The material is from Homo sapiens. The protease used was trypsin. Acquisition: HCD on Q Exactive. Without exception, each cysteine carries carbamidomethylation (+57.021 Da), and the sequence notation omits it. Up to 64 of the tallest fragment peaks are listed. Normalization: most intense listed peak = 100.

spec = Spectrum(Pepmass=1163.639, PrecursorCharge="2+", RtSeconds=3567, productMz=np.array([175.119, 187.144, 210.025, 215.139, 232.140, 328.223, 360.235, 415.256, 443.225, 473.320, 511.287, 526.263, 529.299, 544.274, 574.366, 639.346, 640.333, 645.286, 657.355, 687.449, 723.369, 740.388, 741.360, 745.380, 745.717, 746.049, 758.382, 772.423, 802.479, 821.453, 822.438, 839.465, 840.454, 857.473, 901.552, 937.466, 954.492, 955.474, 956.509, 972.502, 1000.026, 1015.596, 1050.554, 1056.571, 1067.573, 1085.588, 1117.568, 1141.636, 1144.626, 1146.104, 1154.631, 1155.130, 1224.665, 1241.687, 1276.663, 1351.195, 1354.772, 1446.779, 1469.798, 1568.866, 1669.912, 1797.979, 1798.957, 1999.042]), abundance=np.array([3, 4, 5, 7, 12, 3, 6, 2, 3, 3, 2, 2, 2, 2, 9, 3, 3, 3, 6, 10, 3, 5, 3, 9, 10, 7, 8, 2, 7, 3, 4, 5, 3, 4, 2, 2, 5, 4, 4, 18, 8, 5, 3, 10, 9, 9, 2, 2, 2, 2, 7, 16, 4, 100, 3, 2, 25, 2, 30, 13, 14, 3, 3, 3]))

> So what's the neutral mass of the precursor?
2325.263 Da = 2 × (m/z − 1.00728).

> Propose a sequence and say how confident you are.
TILSNQTVDIPENVDITLKGR
How sure: 0.99
Lower-ranked matches: none

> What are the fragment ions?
{"y1": 175.12, "y2": 232.14, "y3": 360.24, "y4": 473.32, "y5": 574.37, "y6": 687.45, "y7": 802.48, "y8": 901.55, "y9": 1015.60, "y10": 1144.63, "y11": 1241.69, "y12": 1354.77, "y13": 1469.80, "y14": 1568.87, "y15": 1669.91, "y16": 1797.98, "y17²⁺": 956.51, "y18": 1999.04, "y18²⁺": 1000.03, "y19²⁺": 1056.57, "b2": 215.14, "b3": 328.22, "b4": 415.26, "b5": 529.30, "b6": 657.36, "b8": 857.47, "b9": 972.50, "b10": 1085.59, "y11-NH3": 1224.67, "b5-H2O": 511.29, "b6-H2O": 639.35, "b6-NH3": 640.33, "b7-H2O": 740.39, "b8-H2O": 839.47, "b8-NH3": 840.45, "b9-H2O": 954.49, "b9-NH3": 955.47, "b10-H2O": 1067.57, "a2": 187.14, "precursor-H2O²⁺": 1154.63, "precursor-NH3²⁺": 1155.13, "LSNQ internal": 443.23}

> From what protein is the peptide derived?
Large ribosomal subunit protein uL6 (RPL9, P32969), residues 3 to 23.

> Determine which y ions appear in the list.
y1, y2, y3, y4, y5, y6, y7, y8, y9, y10, y11, y12, y13, y14, y15, y16, y17, y18 and y19.